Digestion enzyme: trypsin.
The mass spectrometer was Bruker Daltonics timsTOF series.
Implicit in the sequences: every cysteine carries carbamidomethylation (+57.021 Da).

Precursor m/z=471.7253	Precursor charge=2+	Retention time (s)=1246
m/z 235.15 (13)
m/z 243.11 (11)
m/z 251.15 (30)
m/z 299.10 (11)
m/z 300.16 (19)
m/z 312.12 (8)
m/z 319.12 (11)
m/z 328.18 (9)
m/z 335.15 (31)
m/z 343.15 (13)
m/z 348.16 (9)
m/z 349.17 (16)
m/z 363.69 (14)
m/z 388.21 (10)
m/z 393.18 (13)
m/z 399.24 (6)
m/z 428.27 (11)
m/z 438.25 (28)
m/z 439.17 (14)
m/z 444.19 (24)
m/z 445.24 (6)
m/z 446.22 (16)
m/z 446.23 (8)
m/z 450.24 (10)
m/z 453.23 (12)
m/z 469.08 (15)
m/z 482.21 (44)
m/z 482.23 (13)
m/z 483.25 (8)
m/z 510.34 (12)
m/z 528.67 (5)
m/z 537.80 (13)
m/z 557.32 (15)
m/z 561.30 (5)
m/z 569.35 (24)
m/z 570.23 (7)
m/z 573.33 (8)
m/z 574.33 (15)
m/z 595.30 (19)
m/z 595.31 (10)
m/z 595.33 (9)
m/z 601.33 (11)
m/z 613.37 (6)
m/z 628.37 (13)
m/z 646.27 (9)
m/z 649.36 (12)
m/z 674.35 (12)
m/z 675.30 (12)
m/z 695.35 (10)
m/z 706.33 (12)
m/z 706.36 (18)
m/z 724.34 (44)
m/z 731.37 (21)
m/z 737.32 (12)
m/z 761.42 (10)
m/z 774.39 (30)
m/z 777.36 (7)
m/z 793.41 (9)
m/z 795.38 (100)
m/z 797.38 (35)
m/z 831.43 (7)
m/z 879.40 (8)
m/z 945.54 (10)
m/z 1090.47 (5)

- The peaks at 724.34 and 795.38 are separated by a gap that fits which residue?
  With a residue mass of 71.04, alanine (A) matches the gap of 71.04.

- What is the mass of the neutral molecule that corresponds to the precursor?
  Take the m/z, subtract 1.00728, multiply what remains by 2, and you get 941.436 Da.

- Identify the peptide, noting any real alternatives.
  FAEIFCR (confident, 99%)

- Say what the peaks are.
  335.15	y2
348.16	b3
482.21	y3
595.30	y4
706.33	y5-H2O
724.34	y5
777.36	y6-H2O
795.38	y6
Probable second peptide in the scan: LVWVPSDK [z=2] - y3 349.17, b3 399.24, y4 446.22, y6 731.37